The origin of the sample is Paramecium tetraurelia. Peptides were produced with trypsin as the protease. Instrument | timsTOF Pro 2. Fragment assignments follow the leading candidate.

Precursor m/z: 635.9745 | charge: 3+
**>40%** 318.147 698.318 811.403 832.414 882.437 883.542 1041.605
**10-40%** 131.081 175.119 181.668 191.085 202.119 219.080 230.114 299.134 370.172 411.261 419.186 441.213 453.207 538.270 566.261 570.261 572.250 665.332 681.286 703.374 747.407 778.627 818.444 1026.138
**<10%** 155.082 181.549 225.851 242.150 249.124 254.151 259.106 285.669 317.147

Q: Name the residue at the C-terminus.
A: K = lysine.

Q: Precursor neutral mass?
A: 1904.902 Da. Working: subtract the proton mass 1.00728 from the m/z, then multiply by 3.

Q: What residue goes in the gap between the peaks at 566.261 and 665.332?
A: Observed 99.071, residue mass 99.068, matched to valine (V).

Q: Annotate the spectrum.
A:
y3 +M(ox)FK	441.213
y4 +E	570.261
y5 +Q	698.318
y6 +I	811.403
y7 +A	882.437
b2 +M(ox)A	219.080
b3 +V	318.147
b5 +TF	566.261
b6 +V	665.332
y5-NH3	681.286
y6-CH4SO	747.407
y7-CH4SO	818.444
b2-CH4SO	155.082
b3-CH4SO	254.151
a2	191.085
a5	538.270
int GNS	259.106

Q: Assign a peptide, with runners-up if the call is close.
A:
1) M(ox)AVTFVGNSTAIQEM(ox)FK | secure, 99%

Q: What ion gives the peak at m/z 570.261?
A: m/z 570.261, ion y4, the last 4 residues (EMFK), charge 1+.